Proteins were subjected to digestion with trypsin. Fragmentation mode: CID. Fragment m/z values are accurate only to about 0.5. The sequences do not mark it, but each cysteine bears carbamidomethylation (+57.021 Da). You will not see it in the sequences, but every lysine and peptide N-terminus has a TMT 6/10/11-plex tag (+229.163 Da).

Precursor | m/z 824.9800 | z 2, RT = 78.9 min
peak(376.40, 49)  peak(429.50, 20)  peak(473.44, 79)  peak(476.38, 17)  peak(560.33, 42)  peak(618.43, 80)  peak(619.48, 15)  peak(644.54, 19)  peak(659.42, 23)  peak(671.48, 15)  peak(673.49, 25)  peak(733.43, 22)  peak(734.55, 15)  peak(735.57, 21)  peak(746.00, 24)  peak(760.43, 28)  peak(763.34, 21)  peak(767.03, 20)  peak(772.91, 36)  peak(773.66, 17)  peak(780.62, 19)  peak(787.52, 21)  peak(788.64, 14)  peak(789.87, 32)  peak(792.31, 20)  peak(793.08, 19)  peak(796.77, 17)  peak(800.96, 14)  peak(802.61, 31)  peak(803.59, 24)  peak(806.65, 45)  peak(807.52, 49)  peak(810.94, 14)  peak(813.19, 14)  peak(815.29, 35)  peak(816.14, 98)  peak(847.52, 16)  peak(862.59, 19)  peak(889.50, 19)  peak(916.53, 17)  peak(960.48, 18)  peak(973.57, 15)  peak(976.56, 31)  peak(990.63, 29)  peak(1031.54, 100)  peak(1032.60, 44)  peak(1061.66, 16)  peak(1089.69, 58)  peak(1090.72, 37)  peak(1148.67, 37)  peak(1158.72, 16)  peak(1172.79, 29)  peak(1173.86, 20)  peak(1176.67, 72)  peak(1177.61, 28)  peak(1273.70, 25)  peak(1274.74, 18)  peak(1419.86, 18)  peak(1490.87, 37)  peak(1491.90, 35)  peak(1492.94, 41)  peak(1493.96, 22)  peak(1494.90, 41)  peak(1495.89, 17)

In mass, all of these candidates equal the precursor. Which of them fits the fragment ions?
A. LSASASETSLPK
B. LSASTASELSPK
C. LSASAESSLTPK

B, sequence LSASTASELSPK.

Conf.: 0.99
Fragment ions: 816.14 p-H2O^2, 473.44 y2 or a3, 1176.67 b10, 1089.69 b9, 376.40 y1, 560.33 y3, 1090.72 b9+i, 1148.67 y9, 802.61 y5, 976.56 b8, 760.43 b6, 1177.61 b10+i, 1273.70 b11, 673.49 y4, 889.50 y6, 960.48 y7, 1274.74 b11+i, 847.52 b7, 1158.72 b10-H2O, 1061.66 y8, 671.48 b5-H2O